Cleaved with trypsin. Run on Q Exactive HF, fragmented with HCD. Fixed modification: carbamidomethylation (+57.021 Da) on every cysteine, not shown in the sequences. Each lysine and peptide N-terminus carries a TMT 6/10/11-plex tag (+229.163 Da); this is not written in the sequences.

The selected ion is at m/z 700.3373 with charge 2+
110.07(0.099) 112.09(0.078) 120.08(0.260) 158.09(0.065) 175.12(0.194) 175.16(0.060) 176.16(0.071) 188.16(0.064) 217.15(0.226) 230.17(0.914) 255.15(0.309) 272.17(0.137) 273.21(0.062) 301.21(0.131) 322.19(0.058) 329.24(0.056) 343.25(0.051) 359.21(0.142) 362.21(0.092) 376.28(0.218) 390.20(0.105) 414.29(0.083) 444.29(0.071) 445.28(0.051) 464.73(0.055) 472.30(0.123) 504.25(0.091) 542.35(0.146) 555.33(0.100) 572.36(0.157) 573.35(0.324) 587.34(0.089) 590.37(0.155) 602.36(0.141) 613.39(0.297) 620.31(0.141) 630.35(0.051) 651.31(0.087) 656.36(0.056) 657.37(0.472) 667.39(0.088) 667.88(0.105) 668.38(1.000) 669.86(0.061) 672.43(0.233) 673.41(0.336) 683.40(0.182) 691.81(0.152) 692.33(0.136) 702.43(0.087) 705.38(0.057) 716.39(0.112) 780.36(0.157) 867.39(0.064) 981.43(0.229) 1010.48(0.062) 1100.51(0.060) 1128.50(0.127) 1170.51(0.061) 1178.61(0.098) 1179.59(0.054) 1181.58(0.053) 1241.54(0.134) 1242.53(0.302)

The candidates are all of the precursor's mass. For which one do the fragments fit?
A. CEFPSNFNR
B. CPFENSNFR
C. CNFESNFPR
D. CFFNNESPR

It's C: CNFESNFPR.

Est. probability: 99%
Peak labels: 112.09 is immonium R-NH3 | 120.08 is immonium F | 158.09 is y1-NH3 | 175.12 is y1 | 230.17 is cleaved tag | 255.15 is y2-NH3 | 272.17 is y2 | 362.21 is a1 | 390.20 is b1 | 504.25 is b2 | 620.31 is y5 | 651.31 is b3 | 691.81 is precursor-NH3++ | 780.36 is b4 | 867.39 is b5 | 981.43 is b6 | 1010.48 is y8 | 1100.51 is a7 | 1128.50 is b7